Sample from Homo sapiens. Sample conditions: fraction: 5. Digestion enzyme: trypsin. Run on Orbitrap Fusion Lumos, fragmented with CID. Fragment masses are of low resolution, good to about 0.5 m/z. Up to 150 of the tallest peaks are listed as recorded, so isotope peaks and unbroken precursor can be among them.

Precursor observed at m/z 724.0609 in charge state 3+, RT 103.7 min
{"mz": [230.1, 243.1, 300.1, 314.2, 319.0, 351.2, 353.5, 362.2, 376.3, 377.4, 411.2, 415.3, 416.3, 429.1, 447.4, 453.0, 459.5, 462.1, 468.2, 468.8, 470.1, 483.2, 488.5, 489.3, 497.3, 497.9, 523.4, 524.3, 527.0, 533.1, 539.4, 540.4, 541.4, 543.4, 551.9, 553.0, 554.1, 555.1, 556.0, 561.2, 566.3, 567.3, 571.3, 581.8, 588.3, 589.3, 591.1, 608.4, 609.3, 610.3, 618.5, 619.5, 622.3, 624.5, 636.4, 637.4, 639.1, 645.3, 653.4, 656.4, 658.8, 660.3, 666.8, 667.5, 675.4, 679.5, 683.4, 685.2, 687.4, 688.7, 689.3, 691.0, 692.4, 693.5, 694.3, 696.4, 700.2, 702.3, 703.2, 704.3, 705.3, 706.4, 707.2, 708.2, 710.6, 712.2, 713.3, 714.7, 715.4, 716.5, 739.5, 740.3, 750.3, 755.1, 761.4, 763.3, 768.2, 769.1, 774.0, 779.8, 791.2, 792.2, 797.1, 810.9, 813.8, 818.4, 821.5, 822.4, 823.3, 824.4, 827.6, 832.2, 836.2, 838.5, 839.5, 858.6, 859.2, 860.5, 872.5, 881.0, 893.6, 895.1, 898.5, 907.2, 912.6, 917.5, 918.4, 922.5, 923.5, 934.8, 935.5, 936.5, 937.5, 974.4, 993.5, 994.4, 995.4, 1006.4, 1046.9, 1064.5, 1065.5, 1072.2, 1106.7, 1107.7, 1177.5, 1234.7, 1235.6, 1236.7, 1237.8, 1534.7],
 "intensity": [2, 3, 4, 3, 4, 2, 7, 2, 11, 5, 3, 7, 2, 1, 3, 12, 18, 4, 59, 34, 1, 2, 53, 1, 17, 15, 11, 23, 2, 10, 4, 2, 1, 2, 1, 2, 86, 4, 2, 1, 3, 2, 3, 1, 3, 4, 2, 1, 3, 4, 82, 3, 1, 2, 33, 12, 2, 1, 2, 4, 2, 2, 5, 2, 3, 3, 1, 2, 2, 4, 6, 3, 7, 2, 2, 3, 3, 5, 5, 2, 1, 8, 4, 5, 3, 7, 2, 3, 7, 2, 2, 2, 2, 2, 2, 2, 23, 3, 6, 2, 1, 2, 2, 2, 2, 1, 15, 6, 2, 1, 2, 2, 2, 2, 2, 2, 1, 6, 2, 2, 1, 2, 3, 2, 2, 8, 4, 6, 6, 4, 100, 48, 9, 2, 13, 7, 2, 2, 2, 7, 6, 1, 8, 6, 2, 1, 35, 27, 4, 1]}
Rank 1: [TMT6plex]-SEYLVTALEPDSPYK[TMT6plex]
Certainty: 0.99
Modified residues: a TMT 6/10/11-plex tag on the N-terminus and a TMT 6/10/11-plex tag on K15
Error: -0.1 ppm
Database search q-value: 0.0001
Taxon: Homo sapiens
Observed mass: 2169.161 Da
Stretches of unproven order: S1-Y3, L4-V5, P10-S12
Assigned peaks:
mz,ion
376.3,y1
539.4,y2
636.4,y3
935.5,y6
468.2,y6^2+
1064.5,y7
533.1,y7^2+
1177.5,y8
589.3,y8^2+
675.4,y10^2+
609.3,b3
821.5,b5
922.5,b6
993.5,b7
497.3,b7^2+
1106.7,b8
554.1,b8^2+
1235.6,b9
618.5,b9^2+
768.2,b12^2+
706.4,y4-17
917.5,y6-18
459.5,y6-18^2+
488.5,b7-18^2+
540.4,y2 isotope
637.4,y3 isotope
822.4,b5 isotope
936.5,y6 isotope
994.4,b7 isotope
1065.5,y7 isotope
1107.7,b8 isotope
1236.7,b9 isotope